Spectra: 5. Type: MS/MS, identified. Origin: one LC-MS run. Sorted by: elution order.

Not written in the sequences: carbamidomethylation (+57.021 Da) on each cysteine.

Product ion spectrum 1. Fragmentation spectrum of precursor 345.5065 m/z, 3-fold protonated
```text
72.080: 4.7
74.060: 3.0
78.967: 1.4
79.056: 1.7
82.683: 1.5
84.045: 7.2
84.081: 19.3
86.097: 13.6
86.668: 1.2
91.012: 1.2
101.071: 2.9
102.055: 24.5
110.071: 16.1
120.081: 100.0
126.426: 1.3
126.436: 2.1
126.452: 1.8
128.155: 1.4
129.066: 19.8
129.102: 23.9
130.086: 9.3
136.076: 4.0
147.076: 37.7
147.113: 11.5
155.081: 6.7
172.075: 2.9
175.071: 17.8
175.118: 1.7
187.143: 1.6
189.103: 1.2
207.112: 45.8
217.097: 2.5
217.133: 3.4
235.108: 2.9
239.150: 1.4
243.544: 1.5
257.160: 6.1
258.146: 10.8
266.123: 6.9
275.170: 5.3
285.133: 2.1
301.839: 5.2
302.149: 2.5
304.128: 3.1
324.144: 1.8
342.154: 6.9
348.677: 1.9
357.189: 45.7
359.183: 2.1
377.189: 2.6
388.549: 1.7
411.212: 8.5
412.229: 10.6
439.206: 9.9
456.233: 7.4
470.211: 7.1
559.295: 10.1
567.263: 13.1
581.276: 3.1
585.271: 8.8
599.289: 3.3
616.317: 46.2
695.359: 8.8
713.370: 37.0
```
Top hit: SSFPGFHQK
Est. probability: 0.99
Theoretical neutral mass: 1033.4981 Da
Matched intensity: 79%
Peak labels:
```text
72.080: 4.7 [?]
74.060: 3.0 [y(1)^2]
78.967: 1.4 [?]
79.056: 1.7 [?]
82.683: 1.5 [?]
84.045: 7.2 [imm(Q-17)]
84.081: 19.3 [imm(K-17)]
86.097: 13.6 [?]
86.668: 1.2 [?]
91.012: 1.2 [?]
101.071: 2.9 [imm(Q)]
102.055: 24.5 [?]
110.071: 16.1 [imm(H)]
120.081: 100.0 [imm(F)]
126.426: 1.3 [?]
126.436: 2.1 [?]
126.452: 1.8 [?]
128.155: 1.4 [?]
129.066: 19.8 [?]
129.102: 23.9 [y(1)-18]
130.086: 9.3 [y(1)-17]
136.076: 4.0 [?]
147.076: 37.7 [a(2)]
147.113: 11.5 [y(1)]
155.081: 6.7 [internal PG]
172.075: 2.9 [?]
175.071: 17.8 [b(2)]
175.118: 1.7 [?]
187.143: 1.6 [?]
189.103: 1.2 [?]
207.112: 45.8 [internal SF-28]
217.097: 2.5 [internal SF-18]
217.133: 3.4 [?]
235.108: 2.9 [internal SF]
239.150: 1.4 [?]
243.544: 1.5 [?]
257.160: 6.1 [y(2)-18]
258.146: 10.8 [y(2)-17]
266.123: 6.9 [internal HQ]
275.170: 5.3 [y(2)]
285.133: 2.1 [internal FH]
301.839: 5.2 [?]
302.149: 2.5 [internal FPG]
304.128: 3.1 [b(3)-18]
324.144: 1.8 [?]
342.154: 6.9 [internal GFH]
348.677: 1.9 [y(6)-17^2]
357.189: 45.7 [y(6)^2]
359.183: 2.1 [?]
377.189: 2.6 [?]
388.549: 1.7 [?]
411.212: 8.5 [?]
412.229: 10.6 [y(3)]
439.206: 9.9 [internal PGFH]
456.233: 7.4 [?]
470.211: 7.1 [internal GFHQ]
559.295: 10.1 [y(4)]
567.263: 13.1 [internal PGFHQ]
581.276: 3.1 [?]
585.271: 8.8 [?]
599.289: 3.3 [y(5)-17]
616.317: 46.2 [y(5)]
695.359: 8.8 [?]
713.370: 37.0 [y(6)]
```

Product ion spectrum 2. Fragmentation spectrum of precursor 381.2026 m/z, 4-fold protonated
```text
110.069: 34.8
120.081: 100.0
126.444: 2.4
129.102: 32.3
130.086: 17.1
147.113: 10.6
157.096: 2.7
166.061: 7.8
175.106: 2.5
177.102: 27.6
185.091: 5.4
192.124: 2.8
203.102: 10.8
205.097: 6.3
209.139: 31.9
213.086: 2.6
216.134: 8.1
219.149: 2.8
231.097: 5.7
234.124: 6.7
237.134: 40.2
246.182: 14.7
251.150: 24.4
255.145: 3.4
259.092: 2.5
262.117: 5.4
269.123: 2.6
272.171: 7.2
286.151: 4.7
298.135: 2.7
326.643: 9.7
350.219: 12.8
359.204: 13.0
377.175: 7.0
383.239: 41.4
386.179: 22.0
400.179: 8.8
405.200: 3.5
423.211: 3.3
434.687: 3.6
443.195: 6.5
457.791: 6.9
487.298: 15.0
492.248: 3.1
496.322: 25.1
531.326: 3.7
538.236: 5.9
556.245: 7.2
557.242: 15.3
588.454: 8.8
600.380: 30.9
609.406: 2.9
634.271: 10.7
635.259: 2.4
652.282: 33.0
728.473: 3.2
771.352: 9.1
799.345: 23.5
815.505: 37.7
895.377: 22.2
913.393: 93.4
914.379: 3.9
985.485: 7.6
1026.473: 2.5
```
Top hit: ERHDGGFNIIHVK
Est. probability: 0.99
Theoretical neutral mass: 1520.7848 Da
Matched intensity: 73%
Peak labels:
```text
110.069: 34.8 [imm(H)]
120.081: 100.0 [imm(F)]
126.444: 2.4 [?]
129.102: 32.3 [y(1)-18]
130.086: 17.1 [y(1)-17]
147.113: 10.6 [y(1)]
157.096: 2.7 [?]
166.061: 7.8 [?]
175.106: 2.5 [?]
177.102: 27.6 [internal GF-28]
185.091: 5.4 [?]
192.124: 2.8 [y(3)^2]
203.102: 10.8 [b(3)-18^2]
205.097: 6.3 [internal GF]
209.139: 31.9 [internal HV-28]
213.086: 2.6 [?]
216.134: 8.1 [?]
219.149: 2.8 [?]
231.097: 5.7 [?]
234.124: 6.7 [internal FN-28]
237.134: 40.2 [internal HV]
246.182: 14.7 [y(2)]
251.150: 24.4 [internal IH]
255.145: 3.4 [?]
259.092: 2.5 [?]
262.117: 5.4 [internal FN]
269.123: 2.6 [b(2)-17]
272.171: 7.2 [?]
286.151: 4.7 [b(2)]
298.135: 2.7 [b(5)^2]
326.643: 9.7 [b(6)^2]
350.219: 12.8 [internal IHV]
359.204: 13.0 [?]
377.175: 7.0 [?]
383.239: 41.4 [y(3)]
386.179: 22.0 [?]
400.179: 8.8 [b(7)^2]
405.200: 3.5 [b(3)-18]
423.211: 3.3 [b(3)]
434.687: 3.6 [?]
443.195: 6.5 [?]
457.791: 6.9 [?]
487.298: 15.0 [?]
492.248: 3.1 [?]
496.322: 25.1 [y(4)]
531.326: 3.7 [?]
538.236: 5.9 [b(4)]
556.245: 7.2 [?]
557.242: 15.3 [?]
588.454: 8.8 [?]
600.380: 30.9 [?]
609.406: 2.9 [y(5)]
634.271: 10.7 [b(6)-18]
635.259: 2.4 [b(6)-17]
652.282: 33.0 [b(6)]
728.473: 3.2 [?]
771.352: 9.1 [a(7)]
799.345: 23.5 [b(7)]
815.505: 37.7 [?]
895.377: 22.2 [b(8)-18]
913.393: 93.4 [b(8)]
914.379: 3.9 [?]
985.485: 7.6 [?]
1026.473: 2.5 [b(9)]
```
Further peaks fit a co-eluting peptide: TTEEFVSKLKSPR/4 at m/z 381.21, with 272.171 y(2), 359.204 y(3), 487.298 y(4), 600.380 y(5), 728.473 y(6), 815.505 y(7)

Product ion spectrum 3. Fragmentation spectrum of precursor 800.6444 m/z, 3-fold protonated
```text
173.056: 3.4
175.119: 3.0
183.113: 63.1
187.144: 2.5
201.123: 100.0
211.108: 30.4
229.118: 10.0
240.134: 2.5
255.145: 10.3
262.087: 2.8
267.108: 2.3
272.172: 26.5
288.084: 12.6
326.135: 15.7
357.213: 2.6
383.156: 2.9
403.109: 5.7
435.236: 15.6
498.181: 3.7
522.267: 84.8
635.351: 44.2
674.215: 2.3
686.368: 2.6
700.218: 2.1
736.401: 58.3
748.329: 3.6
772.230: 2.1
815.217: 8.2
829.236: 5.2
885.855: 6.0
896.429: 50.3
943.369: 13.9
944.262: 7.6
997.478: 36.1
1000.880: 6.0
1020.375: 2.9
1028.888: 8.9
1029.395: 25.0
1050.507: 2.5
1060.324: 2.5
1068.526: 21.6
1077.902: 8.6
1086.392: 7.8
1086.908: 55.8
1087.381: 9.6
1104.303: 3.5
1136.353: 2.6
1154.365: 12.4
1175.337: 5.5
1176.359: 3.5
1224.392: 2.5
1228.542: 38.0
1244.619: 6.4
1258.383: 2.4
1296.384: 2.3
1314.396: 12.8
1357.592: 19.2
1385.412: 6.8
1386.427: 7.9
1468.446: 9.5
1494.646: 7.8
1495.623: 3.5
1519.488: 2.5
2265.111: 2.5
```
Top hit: EVDGDDCDHECATCTISYPR
Est. probability: 0.99
Theoretical neutral mass: 2398.9100 Da
Matched intensity: 70%
Peak labels:
```text
173.056: 3.4 [internal DG]
175.119: 3.0 [y(1)]
183.113: 63.1 [?]
187.144: 2.5 [?]
201.123: 100.0 [a(2)]
211.108: 30.4 [b(2)-18]
229.118: 10.0 [b(2)]
240.134: 2.5 [?]
255.145: 10.3 [y(2)-17]
262.087: 2.8 [internal TC]
267.108: 2.3 [internal HE]
272.172: 26.5 [y(2)]
288.084: 12.6 [internal DGD]
326.135: 15.7 [b(3)-18]
357.213: 2.6 [?]
383.156: 2.9 [b(4)-18]
403.109: 5.7 [internal DGDD]
435.236: 15.6 [y(3)]
498.181: 3.7 [b(5)-18]
522.267: 84.8 [y(4)]
635.351: 44.2 [y(5)]
674.215: 2.3 [?]
686.368: 2.6 [?]
700.218: 2.1 [?]
736.401: 58.3 [y(6)]
748.329: 3.6 [?]
772.230: 2.1 [?]
815.217: 8.2 [?]
829.236: 5.2 [?]
885.855: 6.0 [?]
896.429: 50.3 [y(7)]
943.369: 13.9 [?]
944.262: 7.6 [?]
997.478: 36.1 [y(8)]
1000.880: 6.0 [?]
1020.375: 2.9 [y(17)-17^2]
1028.888: 8.9 [y(17)^2]
1029.395: 25.0 [?]
1050.507: 2.5 [y(9)-18]
1060.324: 2.5 [?]
1068.526: 21.6 [y(9)]
1077.902: 8.6 [y(18)-17^2]
1086.392: 7.8 [y(18)^2]
1086.908: 55.8 [?]
1087.381: 9.6 [?]
1104.303: 3.5 [?]
1136.353: 2.6 [?]
1154.365: 12.4 [b(10)-18]
1175.337: 5.5 [?]
1176.359: 3.5 [?]
1224.392: 2.5 [?]
1228.542: 38.0 [y(10)]
1244.619: 6.4 [?]
1258.383: 2.4 [?]
1296.384: 2.3 [?]
1314.396: 12.8 [b(11)-18]
1357.592: 19.2 [y(11)]
1385.412: 6.8 [?]
1386.427: 7.9 [?]
1468.446: 9.5 [?]
1494.646: 7.8 [y(12)]
1495.623: 3.5 [?]
1519.488: 2.5 [?]
2265.111: 2.5 [?]
```

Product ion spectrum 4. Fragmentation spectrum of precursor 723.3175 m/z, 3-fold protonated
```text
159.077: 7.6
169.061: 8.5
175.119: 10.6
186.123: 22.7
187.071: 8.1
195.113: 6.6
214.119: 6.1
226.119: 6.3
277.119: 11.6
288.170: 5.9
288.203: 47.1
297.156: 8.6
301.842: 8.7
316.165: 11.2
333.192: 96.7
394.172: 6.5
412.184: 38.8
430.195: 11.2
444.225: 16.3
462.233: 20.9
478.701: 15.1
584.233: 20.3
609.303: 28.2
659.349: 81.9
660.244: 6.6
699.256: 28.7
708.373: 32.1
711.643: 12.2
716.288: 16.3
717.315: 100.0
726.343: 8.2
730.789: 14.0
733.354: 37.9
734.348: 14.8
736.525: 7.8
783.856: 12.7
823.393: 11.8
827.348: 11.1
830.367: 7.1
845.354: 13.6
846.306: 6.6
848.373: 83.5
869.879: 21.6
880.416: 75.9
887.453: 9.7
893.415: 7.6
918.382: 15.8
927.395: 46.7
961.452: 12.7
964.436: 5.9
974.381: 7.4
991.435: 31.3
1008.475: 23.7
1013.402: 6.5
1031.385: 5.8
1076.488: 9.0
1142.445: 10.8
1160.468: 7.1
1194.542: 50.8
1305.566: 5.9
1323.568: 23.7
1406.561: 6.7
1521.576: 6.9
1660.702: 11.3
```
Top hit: EGKDGDDKEGEQGDVFEWK
Est. probability: 0.99
Theoretical neutral mass: 2166.9342 Da
Matched intensity: 66%
Peak labels:
```text
159.077: 7.6 [a(2)]
169.061: 8.5 [b(2)-18]
175.119: 10.6 [?]
186.123: 22.7 [internal GK]
187.071: 8.1 [b(2)]
195.113: 6.6 [?]
214.119: 6.1 [?]
226.119: 6.3 [?]
277.119: 11.6 [internal FE]
288.170: 5.9 [?]
288.203: 47.1 [?]
297.156: 8.6 [b(3)-18]
301.842: 8.7 [?]
316.165: 11.2 [y(2)-17]
333.192: 96.7 [y(2)]
394.172: 6.5 [?]
412.184: 38.8 [b(4)-18]
430.195: 11.2 [b(4)]
444.225: 16.3 [y(3)-18]
462.233: 20.9 [y(3)]
478.701: 15.1 [b(9)-18^2]
584.233: 20.3 [b(6)-18]
609.303: 28.2 [y(4)]
659.349: 81.9 [?]
660.244: 6.6 [?]
699.256: 28.7 [b(7)-18]
708.373: 32.1 [y(5)]
711.643: 12.2 [?]
716.288: 16.3 [?]
717.315: 100.0 [p-18^3]
726.343: 8.2 [y(12)^2]
730.789: 14.0 [b(14)^2]
733.354: 37.9 [?]
734.348: 14.8 [?]
736.525: 7.8 [?]
783.856: 12.7 [y(13)^2]
823.393: 11.8 [y(6)]
827.348: 11.1 [b(8)-18]
830.367: 7.1 [?]
845.354: 13.6 [b(8)]
846.306: 6.6 [?]
848.373: 83.5 [?]
869.879: 21.6 [y(15)^2]
880.416: 75.9 [y(7)]
887.453: 9.7 [?]
893.415: 7.6 [?]
918.382: 15.8 [b(17)^2]
927.395: 46.7 [y(16)^2]
961.452: 12.7 [?]
964.436: 5.9 [?]
974.381: 7.4 [?]
991.435: 31.3 [y(17)^2]
1008.475: 23.7 [y(8)]
1013.402: 6.5 [b(10)-18]
1031.385: 5.8 [?]
1076.488: 9.0 [?]
1142.445: 10.8 [b(11)-18]
1160.468: 7.1 [b(11)]
1194.542: 50.8 [y(10)]
1305.566: 5.9 [y(11)-18]
1323.568: 23.7 [y(11)]
1406.561: 6.7 [?]
1521.576: 6.9 [?]
1660.702: 11.3 [?]
```

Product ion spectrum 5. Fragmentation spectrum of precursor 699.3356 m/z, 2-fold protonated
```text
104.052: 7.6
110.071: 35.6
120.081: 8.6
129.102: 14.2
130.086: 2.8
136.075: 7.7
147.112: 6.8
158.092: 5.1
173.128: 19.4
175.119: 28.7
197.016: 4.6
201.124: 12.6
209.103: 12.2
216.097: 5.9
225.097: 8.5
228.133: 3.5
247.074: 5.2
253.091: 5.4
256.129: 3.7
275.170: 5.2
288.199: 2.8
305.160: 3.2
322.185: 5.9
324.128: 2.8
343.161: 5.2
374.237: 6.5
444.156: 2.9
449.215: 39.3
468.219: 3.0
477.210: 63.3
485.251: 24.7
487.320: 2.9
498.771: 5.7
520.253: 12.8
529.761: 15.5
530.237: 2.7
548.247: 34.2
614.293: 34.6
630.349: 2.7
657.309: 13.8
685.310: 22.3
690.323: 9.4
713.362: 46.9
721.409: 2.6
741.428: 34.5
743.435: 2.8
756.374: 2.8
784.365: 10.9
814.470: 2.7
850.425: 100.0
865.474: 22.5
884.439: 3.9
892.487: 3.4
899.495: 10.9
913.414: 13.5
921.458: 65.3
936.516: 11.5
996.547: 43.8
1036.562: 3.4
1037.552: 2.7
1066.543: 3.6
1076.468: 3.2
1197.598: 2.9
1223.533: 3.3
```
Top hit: (-17.03)-QIDHAHVEYFR
Est. probability: 0.99
Theoretical neutral mass: 1396.6524 Da
Matched intensity: 71%
Peak labels:
```text
104.052: 7.6 [?]
110.071: 35.6 [imm(H)]
120.081: 8.6 [imm(F)]
129.102: 14.2 [?]
130.086: 2.8 [?]
136.075: 7.7 [imm(Y)]
147.112: 6.8 [?]
158.092: 5.1 [y(1)-17]
173.128: 19.4 [?]
175.119: 28.7 [y(1)]
197.016: 4.6 [?]
201.124: 12.6 [?]
209.103: 12.2 [internal HA]
216.097: 5.9 [?]
225.097: 8.5 [internal DH-28]
228.133: 3.5 [?]
247.074: 5.2 [?]
253.091: 5.4 [internal DH]
256.129: 3.7 [?]
275.170: 5.2 [?]
288.199: 2.8 [?]
305.160: 3.2 [y(2)-17]
322.185: 5.9 [y(2)]
324.128: 2.8 [internal DHA]
343.161: 5.2 [b(6)^2]
374.237: 6.5 [?]
444.156: 2.9 [?]
449.215: 39.3 [a(4)]
468.219: 3.0 [y(3)-17]
477.210: 63.3 [b(4)]
485.251: 24.7 [y(3)]
487.320: 2.9 [?]
498.771: 5.7 [?]
520.253: 12.8 [a(5)]
529.761: 15.5 [y(8)^2]
530.237: 2.7 [b(5)-18]
548.247: 34.2 [b(5)]
614.293: 34.6 [y(4)]
630.349: 2.7 [?]
657.309: 13.8 [a(6)]
685.310: 22.3 [b(6)]
690.323: 9.4 [p-18^2]
713.362: 46.9 [y(5)]
721.409: 2.6 [?]
741.428: 34.5 [?]
743.435: 2.8 [?]
756.374: 2.8 [a(7)]
784.365: 10.9 [b(7)]
814.470: 2.7 [?]
850.425: 100.0 [y(6)]
865.474: 22.5 [?]
884.439: 3.9 [?]
892.487: 3.4 [?]
899.495: 10.9 [?]
913.414: 13.5 [b(8)]
921.458: 65.3 [y(7)]
936.516: 11.5 [?]
996.547: 43.8 [?]
1036.562: 3.4 [?]
1037.552: 2.7 [?]
1066.543: 3.6 [?]
1076.468: 3.2 [b(9)]
1197.598: 2.9 [?]
1223.533: 3.3 [b(10)]
```
Further peaks fit a co-eluting peptide: MDNTAGSYALVGAK/2 at m/z 699.34, with 147.112 y(1), 247.074 b(2), 275.170 y(3), 374.237 y(4), 487.320 y(5), 865.474 y(9), 936.516 y(10)

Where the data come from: The sample comes from Sordaria macrospora. Sample details: strain: R19027 (wild type); genotype: wild type; genome: PRJNA391581; material: mycelium; time: 7 days; medium: BMM liquid medium; method: trypsin digestion, pH 8. Proteolytic enzyme: trypsin.